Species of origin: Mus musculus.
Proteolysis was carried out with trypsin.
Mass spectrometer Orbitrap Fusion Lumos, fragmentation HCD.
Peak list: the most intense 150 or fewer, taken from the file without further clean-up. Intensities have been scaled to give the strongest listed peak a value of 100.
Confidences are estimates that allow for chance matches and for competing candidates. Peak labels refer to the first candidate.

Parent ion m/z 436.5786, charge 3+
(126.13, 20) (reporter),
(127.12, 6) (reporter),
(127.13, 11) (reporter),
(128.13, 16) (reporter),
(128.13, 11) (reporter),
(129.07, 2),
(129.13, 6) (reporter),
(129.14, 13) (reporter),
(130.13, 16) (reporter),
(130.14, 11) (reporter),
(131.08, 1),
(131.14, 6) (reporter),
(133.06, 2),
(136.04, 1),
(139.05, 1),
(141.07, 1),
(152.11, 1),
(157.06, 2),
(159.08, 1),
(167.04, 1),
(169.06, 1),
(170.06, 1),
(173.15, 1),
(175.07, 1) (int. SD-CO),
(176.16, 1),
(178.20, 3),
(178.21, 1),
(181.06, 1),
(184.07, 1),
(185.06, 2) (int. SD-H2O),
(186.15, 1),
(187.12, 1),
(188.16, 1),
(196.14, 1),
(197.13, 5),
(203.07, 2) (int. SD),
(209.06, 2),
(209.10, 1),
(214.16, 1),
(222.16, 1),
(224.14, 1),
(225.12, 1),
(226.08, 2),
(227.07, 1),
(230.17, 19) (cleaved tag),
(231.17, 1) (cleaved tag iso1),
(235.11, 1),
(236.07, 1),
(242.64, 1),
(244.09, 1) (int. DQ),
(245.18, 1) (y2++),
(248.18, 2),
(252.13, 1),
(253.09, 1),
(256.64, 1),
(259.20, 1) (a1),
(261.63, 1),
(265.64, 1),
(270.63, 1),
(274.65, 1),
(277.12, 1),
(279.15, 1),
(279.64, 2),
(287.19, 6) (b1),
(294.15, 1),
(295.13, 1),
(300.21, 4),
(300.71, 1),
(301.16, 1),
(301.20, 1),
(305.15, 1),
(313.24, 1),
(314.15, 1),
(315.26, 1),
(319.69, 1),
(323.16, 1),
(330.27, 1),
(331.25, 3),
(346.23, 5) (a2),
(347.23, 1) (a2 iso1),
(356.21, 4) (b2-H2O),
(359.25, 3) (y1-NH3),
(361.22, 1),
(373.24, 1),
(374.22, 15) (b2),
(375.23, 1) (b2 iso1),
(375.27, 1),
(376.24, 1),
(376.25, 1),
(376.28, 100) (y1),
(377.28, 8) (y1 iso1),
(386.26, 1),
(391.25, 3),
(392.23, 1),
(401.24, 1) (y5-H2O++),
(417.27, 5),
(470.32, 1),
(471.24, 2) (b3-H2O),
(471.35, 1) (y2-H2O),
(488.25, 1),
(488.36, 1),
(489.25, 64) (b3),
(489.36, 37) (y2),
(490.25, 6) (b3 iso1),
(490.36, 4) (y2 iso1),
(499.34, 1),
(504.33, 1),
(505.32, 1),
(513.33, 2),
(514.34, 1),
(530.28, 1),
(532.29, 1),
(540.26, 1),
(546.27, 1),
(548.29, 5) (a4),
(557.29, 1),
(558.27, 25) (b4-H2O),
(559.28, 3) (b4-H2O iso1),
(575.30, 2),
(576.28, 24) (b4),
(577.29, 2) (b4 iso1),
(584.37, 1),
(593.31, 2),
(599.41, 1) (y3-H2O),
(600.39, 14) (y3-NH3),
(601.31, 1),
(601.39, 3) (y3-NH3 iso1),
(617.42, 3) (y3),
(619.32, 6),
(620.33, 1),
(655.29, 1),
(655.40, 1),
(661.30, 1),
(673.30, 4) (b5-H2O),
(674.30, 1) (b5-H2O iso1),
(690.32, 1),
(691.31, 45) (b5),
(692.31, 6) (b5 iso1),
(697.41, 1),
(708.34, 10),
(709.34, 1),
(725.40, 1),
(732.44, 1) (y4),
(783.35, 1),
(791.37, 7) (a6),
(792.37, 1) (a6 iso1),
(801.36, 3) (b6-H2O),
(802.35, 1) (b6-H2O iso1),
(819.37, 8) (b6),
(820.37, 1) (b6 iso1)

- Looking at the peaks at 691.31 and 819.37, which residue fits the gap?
  The step is 128.06; glutamine (Q) has residue mass 128.06 and matches it.

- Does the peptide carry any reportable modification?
  Yes, the following: a TMT 6/10/11-plex tag on the N-terminus and a TMT 6/10/11-plex tag on K8.

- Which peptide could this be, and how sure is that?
  1) (tmt)-GSDSDQLK(tmt): 0.99

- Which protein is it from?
  Electron transfer flavoprotein-ubiquinone oxidoreductase, mitochondrial (Etfdh, Q921G7), residues 489 to 496.

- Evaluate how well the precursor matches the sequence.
  With a calculated m/z of 436.5784, the error comes to +0.4 ppm.

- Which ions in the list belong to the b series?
  b1, b2, b3, b4, b5 and b6.

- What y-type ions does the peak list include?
  y1, y2, y3 and y4.